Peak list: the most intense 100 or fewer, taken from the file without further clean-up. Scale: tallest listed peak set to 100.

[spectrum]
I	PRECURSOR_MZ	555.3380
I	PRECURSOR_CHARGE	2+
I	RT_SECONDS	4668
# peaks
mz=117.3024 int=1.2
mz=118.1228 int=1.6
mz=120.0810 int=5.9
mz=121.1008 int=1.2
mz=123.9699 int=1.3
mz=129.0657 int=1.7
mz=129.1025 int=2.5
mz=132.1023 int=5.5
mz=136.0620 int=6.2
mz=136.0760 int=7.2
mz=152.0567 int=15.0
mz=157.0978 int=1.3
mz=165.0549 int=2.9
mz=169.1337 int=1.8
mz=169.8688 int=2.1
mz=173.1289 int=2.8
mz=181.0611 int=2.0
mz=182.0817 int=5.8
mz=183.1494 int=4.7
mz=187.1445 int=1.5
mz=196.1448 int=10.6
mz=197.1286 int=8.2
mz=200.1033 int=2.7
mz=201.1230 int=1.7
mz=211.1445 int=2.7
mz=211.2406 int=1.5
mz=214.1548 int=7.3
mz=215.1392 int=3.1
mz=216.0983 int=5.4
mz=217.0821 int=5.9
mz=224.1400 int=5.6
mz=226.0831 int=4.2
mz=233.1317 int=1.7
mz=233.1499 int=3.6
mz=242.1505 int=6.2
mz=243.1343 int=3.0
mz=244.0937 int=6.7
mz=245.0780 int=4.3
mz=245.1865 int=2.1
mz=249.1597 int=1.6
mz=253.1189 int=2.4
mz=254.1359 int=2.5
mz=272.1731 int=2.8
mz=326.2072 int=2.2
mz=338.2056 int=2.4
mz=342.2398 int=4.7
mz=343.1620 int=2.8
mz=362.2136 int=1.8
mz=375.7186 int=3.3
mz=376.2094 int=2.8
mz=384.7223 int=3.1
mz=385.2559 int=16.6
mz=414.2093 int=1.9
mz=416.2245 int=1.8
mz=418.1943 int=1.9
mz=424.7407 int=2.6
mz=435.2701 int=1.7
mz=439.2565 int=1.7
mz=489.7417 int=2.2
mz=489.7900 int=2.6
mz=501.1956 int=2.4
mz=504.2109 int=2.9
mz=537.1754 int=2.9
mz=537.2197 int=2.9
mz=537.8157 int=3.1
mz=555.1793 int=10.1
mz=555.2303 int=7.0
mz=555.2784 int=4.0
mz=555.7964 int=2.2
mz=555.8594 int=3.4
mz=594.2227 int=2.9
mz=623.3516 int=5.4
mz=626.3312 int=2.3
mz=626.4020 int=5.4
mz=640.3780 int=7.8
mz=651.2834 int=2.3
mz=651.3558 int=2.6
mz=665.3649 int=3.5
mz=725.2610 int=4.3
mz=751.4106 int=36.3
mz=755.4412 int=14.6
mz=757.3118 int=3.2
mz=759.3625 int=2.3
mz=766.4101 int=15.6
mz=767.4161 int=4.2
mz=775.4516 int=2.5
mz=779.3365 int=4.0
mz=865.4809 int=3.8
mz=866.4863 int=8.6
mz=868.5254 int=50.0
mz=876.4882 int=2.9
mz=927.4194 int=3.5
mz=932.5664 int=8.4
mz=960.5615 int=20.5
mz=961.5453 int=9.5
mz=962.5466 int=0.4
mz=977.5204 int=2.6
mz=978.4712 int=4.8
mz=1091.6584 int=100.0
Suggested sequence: QLLERQPLL
Posterior probability: 0.99
Mods: none
Precursor neutral mass: 1108.661 Da
Residues the ladder does not order: Q1-L2
Interpreted peaks: 132.10 y1+, 214.15 a2+, 224.14 b2-H2O+, 242.15 b2+, 245.19 y2+, 338.21 b3-NH3+, 342.24 y3+, 375.72 b6-H2O++, 376.21 b6-NH3++, 384.72 b6++, 414.21 internal ERQ, 489.79 b8++, 623.35 b5-NH3+, 626.40 y5+, 640.38 b5+, 751.41 b6-NH3+, 755.44 y6+, 868.53 y7+, 960.56 b8-H2O+, 961.55 b8-NH3+, 962.55 b8-NH3+ iso1

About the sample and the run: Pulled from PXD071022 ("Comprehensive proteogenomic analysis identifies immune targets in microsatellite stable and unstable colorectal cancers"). Sampled organism(s): Homo sapiens. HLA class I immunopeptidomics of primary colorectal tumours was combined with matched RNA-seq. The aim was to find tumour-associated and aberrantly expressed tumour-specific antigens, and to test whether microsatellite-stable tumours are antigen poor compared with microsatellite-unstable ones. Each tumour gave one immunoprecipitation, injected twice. The sample: material: primary tumor tissue (rectum); clinical group: rectum adenocarcinoma; extract: HLA class I peptides (W6/32 immunoprecipitation). Protease treatment was omitted before the peptides were measured. Instrument = Orbitrap Ascend.